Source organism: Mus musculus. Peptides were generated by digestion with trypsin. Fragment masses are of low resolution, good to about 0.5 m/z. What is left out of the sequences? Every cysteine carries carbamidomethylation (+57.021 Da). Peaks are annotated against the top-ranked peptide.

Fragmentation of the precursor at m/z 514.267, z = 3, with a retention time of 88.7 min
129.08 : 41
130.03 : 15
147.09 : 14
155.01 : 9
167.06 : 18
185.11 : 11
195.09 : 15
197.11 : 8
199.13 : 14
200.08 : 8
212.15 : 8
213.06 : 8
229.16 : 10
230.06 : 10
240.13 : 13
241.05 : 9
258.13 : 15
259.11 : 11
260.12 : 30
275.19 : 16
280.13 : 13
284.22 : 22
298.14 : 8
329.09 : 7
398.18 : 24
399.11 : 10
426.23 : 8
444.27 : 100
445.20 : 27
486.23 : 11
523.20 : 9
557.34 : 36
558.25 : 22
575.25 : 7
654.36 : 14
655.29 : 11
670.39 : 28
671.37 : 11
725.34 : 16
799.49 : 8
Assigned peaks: 147.09 y1; 260.12 y2; 444.27 y4; 557.34 y5; 670.39 y6; 799.49 y7; 258.13 b2; 129.08 y1-18; 329.09 y3-18; 426.23 y4-18; 240.13 b2-18; 523.20 b5-18; 230.06 a2; 445.20 y4+i; 671.37 y6+i
ID: QEPGENSEILPSLK, confident, 99%
Modifications: none | Elemental formula: C66H109N17O25 | Calculated mass: 1539.7781 Da | Species: Mus musculus | Observed mass: 1539.779 Da | Order taken from the database: Q1-E2, P3-S7, P11-S12